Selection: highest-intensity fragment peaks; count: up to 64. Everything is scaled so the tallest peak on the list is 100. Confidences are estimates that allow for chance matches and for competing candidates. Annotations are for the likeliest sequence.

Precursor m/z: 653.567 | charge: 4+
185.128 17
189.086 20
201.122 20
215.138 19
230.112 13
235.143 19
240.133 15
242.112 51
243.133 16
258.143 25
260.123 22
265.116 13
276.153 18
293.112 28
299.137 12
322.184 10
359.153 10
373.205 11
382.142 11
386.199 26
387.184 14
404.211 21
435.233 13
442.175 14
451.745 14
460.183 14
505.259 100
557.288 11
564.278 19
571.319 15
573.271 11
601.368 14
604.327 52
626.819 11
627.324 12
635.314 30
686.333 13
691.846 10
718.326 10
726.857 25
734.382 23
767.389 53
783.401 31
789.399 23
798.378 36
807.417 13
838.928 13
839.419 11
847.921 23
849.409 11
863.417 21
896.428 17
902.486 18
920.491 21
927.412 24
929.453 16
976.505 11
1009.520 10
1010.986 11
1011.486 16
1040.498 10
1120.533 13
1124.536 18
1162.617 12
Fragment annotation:
y4 505.259
y6 767.389
y5 604.327
b3-H2O 242.112
y13^2 783.401
int(YE) 293.112
y3-H2O 386.199
y12^2 726.857
y2-H2O 258.143
y14^2 847.921
b3 260.123
y3 404.211
b2 189.086
int(IS) 201.122
int(EL-CO) 215.138
y2 276.153
y9 1124.536
int(AI) 185.128
y7 896.428
y16^2 M+1 1011.486
y15^2 929.453
int(EL) 243.133
y3-NH3 387.184
int(YE-CO) 265.116
int(TQ) 230.112
y10^2 M+1 627.324
y10^2 626.819
b15-H2O^2 849.409
y16^2 1010.986
b6-H2O 573.271
b4 373.205
int(SMY) 382.142
y8 1009.520
int(TQE) 359.153
Matches:
1. STAISMYYELAEKDLEYVTQEK	0.99
Elemental formula: C116H179N25O41S; Share of listed intensity explained: 62%; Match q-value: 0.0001; Source protein: Tr-type G domain-containing protein (TRIADDRAFT_37398, B3RSP1); Residues: 60-81; Observed mass: 2610.239 Da

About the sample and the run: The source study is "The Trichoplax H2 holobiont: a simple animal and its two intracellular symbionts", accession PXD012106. The sample derives from Trichoplax sp. H2. Conditions of this sample: material: whole animals. The protease here was trypsin. The peptide ions were fragmented by HCD; the mass spectrometer was Q Exactive.